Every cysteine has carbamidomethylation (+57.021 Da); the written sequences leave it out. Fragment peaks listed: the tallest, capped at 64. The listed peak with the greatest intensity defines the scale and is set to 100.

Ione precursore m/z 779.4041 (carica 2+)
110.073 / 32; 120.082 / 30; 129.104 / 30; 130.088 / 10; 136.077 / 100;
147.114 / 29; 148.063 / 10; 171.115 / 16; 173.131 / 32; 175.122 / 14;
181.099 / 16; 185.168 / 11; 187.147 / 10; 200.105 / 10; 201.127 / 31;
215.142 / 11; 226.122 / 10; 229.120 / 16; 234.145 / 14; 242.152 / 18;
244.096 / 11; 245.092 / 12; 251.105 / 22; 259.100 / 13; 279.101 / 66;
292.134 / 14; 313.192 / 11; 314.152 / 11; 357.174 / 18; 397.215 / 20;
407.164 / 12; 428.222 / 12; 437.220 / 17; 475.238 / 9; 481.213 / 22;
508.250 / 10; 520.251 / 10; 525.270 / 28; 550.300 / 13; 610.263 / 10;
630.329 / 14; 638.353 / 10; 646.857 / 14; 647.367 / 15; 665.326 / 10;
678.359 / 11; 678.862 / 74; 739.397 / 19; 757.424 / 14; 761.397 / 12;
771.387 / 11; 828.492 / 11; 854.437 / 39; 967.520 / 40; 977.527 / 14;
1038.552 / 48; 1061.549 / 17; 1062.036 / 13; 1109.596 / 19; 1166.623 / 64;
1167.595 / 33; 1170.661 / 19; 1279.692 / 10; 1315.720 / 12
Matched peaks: y(1) +K = 147.114 | y(2) +S = 234.145 | y(3) +Y = 397.215 | y(4) +Q = 525.270 | y(5) +I = 638.353 | y(6) +T = 739.397 | y(7) +D = 854.437 | y(8) +L = 967.520 | y(9) +A = 1038.552 | y(10) +A = 1109.596 | y(11) +G = 1166.623 | y(12) +I = 1279.692 | b(2) +YD = 279.101 | b(5) +IGA = 520.251 | y(1)-H2O = 129.104 | y(1)-NH3 = 130.088 | y(4)-NH3 = 508.250 | a(2) = 251.105 | int(IG) = 171.115 | int(TI-CO) = 187.147 | int(GAA) = 200.105 | int(DI-CO) = 201.127 | int(TI) = 215.142 | int(DI) = 229.120 | int(IQ) = 242.152 | int(QY) = 292.134 | int(IGAA) = 313.192 | imm Y = 136.077
Leading candidate: YDIGAALDTIQYSK
Estimated probability: 99%
Chemical formula: C70H108N16O24; Monoisotopic mass: 1556.7722 Da; Share of listed intensity explained: 54%; Protein match: Sequestosome-1 (SQSTM1, Q13501); Position in protein: 422-435; Measured neutral mass: 1556.794 Da; Cleavage: one end was not made by the enzyme

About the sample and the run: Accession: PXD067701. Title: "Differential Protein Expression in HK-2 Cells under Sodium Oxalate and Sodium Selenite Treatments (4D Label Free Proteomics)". The sample derives from Homo sapiens. Sample details: strain: HK-2; material: cells. Proteins were proteolysed with trypsin. Fragmentation by HCD; spectra measured on Q Exactive.